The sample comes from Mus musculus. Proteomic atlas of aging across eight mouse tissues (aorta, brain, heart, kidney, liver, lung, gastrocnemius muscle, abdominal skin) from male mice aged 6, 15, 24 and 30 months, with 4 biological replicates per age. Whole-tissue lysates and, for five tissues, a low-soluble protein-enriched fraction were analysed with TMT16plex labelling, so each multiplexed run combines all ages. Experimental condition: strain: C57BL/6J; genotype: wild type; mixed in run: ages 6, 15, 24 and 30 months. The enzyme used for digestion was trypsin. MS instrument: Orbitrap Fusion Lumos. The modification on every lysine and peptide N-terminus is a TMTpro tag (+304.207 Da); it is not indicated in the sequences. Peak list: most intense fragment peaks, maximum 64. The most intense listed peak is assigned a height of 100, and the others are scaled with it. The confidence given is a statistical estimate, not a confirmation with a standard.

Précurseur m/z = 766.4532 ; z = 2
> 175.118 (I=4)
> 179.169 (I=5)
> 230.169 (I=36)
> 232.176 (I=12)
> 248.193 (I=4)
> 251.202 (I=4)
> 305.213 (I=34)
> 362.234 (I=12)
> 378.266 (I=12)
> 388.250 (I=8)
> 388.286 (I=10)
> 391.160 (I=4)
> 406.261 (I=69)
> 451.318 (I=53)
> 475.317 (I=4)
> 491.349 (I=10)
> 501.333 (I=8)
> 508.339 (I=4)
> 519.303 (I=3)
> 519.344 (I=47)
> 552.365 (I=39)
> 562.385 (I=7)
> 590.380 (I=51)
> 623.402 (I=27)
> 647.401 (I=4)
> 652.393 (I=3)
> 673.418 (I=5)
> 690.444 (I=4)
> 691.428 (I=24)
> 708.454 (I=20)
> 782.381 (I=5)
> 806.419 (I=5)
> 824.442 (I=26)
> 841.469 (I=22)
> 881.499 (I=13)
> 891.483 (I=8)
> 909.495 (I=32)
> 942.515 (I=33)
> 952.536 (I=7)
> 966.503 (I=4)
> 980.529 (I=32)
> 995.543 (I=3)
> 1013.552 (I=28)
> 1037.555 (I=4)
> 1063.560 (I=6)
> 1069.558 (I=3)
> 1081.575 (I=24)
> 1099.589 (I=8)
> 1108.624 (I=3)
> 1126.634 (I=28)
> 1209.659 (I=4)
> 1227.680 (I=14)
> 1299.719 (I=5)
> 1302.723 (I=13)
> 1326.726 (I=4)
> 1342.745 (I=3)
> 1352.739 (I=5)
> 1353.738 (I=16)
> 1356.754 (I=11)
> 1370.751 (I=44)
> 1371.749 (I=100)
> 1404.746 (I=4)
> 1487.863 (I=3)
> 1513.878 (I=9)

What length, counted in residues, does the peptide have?
The peptide is 8 residues long.

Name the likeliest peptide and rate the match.
TLATW[+31.9898]ATK
Confidence in the match: fairly confident, 90%
Alternatives: none in contention

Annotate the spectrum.
whole tag: 305.21
a_1: 378.27
int. ATW[+31.9898]: 391.16
b_1: 406.26
y_1: 451.32
a_2: 491.35
b_2-H2O: 501.33
b_2: 519.34
y_2: 552.37
a_3: 562.39
b_3: 590.38
y_3: 623.40
b_4-H2O: 673.42
b_4: 691.43
y_4-NH3: 824.44
y_4: 841.47
a_5: 881.50
b_5-H2O: 891.48
b_5: 909.50
y_5: 942.52
a_6: 952.54
b_6: 980.53
y_6-H2O: 995.54
y_6: 1013.55
b_7-H2O: 1063.56
b_7: 1081.58
y_7-H2O: 1108.62
y_7: 1126.63

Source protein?
Importin subunit beta-1 (Kpnb1, P70168), residues 860 to 867.

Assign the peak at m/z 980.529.
The peak at m/z 980.529 belongs to b_6, i.e. the first 6 residues (TLATWA), charge 1+.

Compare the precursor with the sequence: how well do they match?
From the calculated m/z, 766.4524, an error of +1.0 ppm follows.